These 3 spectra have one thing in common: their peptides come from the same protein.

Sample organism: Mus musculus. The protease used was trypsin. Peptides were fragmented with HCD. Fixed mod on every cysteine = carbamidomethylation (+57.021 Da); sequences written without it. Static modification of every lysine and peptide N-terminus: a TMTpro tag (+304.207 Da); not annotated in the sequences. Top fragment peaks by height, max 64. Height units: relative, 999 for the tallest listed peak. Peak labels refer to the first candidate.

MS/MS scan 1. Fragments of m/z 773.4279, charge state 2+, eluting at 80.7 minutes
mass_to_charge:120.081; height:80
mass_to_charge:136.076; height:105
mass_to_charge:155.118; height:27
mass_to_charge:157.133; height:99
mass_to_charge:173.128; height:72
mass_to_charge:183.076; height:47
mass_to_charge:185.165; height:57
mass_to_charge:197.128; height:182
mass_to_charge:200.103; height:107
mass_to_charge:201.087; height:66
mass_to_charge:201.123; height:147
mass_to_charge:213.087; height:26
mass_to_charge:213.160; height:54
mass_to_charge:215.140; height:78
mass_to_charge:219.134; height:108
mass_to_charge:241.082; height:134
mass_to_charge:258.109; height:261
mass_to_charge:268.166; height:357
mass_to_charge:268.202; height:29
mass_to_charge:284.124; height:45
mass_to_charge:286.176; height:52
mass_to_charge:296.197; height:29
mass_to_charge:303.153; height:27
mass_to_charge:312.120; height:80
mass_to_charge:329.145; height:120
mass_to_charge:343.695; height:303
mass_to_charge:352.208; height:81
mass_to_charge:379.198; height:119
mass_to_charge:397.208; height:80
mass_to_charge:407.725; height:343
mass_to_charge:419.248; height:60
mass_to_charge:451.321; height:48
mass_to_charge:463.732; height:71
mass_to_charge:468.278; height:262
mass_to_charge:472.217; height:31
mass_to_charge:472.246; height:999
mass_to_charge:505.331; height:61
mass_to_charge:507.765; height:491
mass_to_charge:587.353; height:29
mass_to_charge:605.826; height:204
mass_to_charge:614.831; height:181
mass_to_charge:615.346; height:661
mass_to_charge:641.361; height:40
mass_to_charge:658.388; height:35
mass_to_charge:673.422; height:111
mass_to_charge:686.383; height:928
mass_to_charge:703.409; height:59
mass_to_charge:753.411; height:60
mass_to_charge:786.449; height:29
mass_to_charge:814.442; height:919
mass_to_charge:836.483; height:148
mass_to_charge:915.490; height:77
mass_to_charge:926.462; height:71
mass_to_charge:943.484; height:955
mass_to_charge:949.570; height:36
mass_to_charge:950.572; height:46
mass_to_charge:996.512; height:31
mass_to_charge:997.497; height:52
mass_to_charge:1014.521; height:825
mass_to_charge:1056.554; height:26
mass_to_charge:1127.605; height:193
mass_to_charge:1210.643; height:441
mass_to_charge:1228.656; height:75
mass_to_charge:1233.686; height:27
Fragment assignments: y2+ +LS 219.134 | y4+ +TV 419.248 | b1+ +Y 468.278 | b2+ +F 615.346 | b3+ +A 686.383 | b4+ +Q 814.442 | b5+ +E 943.484 | b6+ +A 1014.521 | b7+ +L 1127.605 | b8+ +T 1228.656 | y2-H2O+ 201.123 | b5-NH3+ 926.462 | b6-H2O+ 996.512 | b6-NH3+ 997.497 | b8-H2O+ 1210.643 | a2+ 587.353 | a3+ 658.388 | a4+ 786.449 | a5+ 915.490 | int. EA-H2O 183.076 | int. VL-CO 185.165 | int. LT-H2O 197.128 | int. AQ 200.103 | int. EA 201.087 | int. VL 213.160 | int. LT 215.140 | int. QE 258.109 | int. ALT-H2O 268.166 | int. ALT 286.176 | int. AQE 329.145 | imm(F) 120.081 | imm(Y) 136.076
Candidate peptides:
1. YFAQEALTVLS, confident, 99%

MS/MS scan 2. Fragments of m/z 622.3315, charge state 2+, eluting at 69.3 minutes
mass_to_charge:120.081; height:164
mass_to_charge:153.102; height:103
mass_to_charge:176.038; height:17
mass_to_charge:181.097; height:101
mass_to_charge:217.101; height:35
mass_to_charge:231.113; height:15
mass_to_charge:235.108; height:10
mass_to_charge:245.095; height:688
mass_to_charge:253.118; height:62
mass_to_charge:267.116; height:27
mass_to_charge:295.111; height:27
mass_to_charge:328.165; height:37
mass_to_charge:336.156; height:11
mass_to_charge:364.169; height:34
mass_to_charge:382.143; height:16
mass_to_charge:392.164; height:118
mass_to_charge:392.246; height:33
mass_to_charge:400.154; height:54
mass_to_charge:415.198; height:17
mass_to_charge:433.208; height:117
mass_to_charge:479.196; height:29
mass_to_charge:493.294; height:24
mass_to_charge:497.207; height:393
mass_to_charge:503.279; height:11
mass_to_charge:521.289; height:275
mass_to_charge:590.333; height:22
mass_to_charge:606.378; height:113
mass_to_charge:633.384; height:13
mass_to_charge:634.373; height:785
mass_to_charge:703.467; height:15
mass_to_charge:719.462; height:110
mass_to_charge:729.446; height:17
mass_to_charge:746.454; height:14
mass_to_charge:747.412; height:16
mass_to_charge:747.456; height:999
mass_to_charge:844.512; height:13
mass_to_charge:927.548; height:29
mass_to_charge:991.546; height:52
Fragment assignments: y2+ +FS 253.118 | y3+ +M(+15.99) 400.154 | y4+ +P 497.207 | b1+ +S 392.246 | b2+ +E 521.289 | b3+ +I 634.373 | b4+ +I 747.456 | b5+ +P 844.512 | b6+ +M(+15.99) 991.546 | y2-H2O+ 235.108 | y3-CH4SO+ 336.156 | y3-H2O+ 382.143 | y4-CH4SO+ 433.208 | y4-H2O+ 479.196 | b2-H2O+ 503.279 | b4-H2O+ 729.446 | b6-CH4SO+ 927.548 | a2+ 493.294 | a3+ 606.378 | a4+ 719.462 | precursor-CH4SO++ 590.333 | int. PM(+15.99)-CO 217.101 | int. PM(+15.99) 245.095 | int. M(+15.99)F-CO 267.116 | int. M(+15.99)F 295.111 | int. PM(+15.99)F 392.164 | imm(F) 120.081
Candidate peptides:
1. SEIIPM(+15.99)FS, confident, 99%

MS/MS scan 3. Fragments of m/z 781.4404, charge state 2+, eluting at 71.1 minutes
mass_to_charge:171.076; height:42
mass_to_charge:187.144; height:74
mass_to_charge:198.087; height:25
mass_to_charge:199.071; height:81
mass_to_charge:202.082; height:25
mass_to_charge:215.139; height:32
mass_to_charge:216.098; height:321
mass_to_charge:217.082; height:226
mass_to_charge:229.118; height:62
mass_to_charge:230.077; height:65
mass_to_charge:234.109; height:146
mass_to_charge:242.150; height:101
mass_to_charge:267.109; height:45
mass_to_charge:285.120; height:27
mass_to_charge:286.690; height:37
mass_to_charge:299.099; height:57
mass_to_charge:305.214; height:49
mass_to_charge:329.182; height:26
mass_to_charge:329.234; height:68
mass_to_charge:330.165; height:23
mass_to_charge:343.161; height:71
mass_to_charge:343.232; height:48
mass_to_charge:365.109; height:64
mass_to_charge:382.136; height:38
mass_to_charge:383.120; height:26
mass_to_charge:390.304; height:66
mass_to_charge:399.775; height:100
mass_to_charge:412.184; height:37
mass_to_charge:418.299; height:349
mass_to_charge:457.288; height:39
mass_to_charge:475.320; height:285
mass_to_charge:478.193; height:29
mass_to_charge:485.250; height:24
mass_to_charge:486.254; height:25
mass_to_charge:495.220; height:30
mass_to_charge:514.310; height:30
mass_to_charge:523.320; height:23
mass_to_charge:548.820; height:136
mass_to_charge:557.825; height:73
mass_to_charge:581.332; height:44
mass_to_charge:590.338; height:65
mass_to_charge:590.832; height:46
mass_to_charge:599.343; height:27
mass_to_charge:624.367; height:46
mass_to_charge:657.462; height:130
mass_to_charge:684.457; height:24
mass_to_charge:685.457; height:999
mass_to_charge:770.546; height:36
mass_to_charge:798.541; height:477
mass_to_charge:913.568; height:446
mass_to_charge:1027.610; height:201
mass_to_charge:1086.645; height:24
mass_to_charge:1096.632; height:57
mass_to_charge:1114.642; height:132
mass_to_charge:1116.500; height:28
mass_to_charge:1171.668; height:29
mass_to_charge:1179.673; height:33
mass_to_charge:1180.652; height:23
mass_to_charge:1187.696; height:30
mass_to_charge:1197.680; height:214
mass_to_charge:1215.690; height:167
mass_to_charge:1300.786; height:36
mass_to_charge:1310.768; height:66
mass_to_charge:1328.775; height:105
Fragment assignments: y2+ +QS 234.109 | b1+ +I 418.299 | b2+ +G 475.320 | b4+ +PI 685.457 | b5+ +L 798.541 | b6+ +D 913.568 | b7+ +N 1027.610 | b8+ +S 1114.642 | b9+ +T 1215.690 | b10+ +L 1328.775 | y2-H2O+ 216.098 | y2-NH3+ 217.082 | y3-H2O+ 329.182 | y3-NH3+ 330.165 | b8-H2O+ 1096.632 | b9-H2O+ 1197.680 | b10-H2O+ 1310.768 | a1+ 390.304 | a4+ 657.462 | a5+ 770.546 | a8+ 1086.645 | a9+ 1187.696 | a10+ 1300.786 | int. TL-CO 187.144 | int. NS 202.082 | int. TL 215.139 | int. LD 229.118 | int. DN 230.077 | int. LQ 242.150 | int. LDN 343.161 | intact tag 305.214
Candidate peptides:
1. IGPILDNSTLQS, confident, 99%

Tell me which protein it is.
Serine/threonine-protein phosphatase 2A 65 kDa regulatory subunit A alpha isoform (Ppp2r1a, Q76MZ3).

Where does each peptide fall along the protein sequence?
SEIIPMFS (203-210), IGPILDNSTLQS (547-558), YFAQEALTVLS (577-587).

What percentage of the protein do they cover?
They cover 31 of 589 residues (5%).